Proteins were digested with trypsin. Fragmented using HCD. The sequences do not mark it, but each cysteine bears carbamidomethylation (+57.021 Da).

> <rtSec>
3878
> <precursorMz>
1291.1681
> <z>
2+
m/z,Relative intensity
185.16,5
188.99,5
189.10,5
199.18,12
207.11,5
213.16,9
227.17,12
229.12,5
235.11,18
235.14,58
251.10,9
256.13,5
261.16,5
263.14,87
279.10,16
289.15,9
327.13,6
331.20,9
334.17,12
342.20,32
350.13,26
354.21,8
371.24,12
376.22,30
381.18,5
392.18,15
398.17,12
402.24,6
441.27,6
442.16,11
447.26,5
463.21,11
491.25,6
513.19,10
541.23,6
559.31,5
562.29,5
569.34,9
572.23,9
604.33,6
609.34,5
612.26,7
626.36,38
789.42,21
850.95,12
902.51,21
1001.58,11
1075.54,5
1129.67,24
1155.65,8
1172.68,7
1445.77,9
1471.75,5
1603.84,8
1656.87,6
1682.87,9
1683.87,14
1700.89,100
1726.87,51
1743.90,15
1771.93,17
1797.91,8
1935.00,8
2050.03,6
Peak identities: no ion series assigned
Match: not identified